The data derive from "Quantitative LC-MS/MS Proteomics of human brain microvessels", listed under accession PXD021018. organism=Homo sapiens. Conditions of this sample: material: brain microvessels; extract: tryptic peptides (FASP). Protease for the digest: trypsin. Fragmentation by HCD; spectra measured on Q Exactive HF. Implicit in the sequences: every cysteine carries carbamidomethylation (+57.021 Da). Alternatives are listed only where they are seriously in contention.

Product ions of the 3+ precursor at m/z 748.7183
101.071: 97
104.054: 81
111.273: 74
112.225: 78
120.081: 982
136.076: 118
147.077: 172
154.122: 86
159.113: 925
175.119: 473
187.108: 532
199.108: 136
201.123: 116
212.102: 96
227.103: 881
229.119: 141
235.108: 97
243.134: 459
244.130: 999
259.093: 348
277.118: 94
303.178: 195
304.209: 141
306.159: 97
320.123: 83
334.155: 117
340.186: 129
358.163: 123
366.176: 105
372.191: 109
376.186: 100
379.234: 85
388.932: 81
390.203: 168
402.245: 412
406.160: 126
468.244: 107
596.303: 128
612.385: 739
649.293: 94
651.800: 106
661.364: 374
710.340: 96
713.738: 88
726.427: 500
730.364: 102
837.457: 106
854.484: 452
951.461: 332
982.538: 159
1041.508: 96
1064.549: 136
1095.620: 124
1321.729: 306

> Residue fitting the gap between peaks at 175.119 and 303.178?
The gap is 128.059, which matches glutamine (Q), residue mass 128.059.

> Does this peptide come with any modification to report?
No, there is none to report.

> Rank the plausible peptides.
#1 SVEEFMSLPELQQNPLVQR (0.99)

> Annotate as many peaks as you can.
101.071 → immonium Q
104.054 → immonium M
120.081 → immonium F
159.113 → a2
175.119 → y1
187.108 → b2
199.108 → int PE-CO
201.123 → int SL
212.102 → int NP
227.103 → int PE
229.119 → int VE
243.134 → int EL
259.093 → int EE
277.118 → int EF
303.178 → y2
340.186 → int LPE
358.163 → int VEE
402.245 → y3
406.160 → int EEF
468.244 → int PELQ
596.303 → int PELQQ
612.385 → y5
661.364 → y11 2+
726.427 → y6
837.457 → y7-NH3
854.484 → y7
982.538 → y8
1095.620 → y9
1321.729 → y11

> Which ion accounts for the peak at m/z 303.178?
m/z: 303.178 | Ion: y2 | Description: the last 2 residues (QR), charge 1+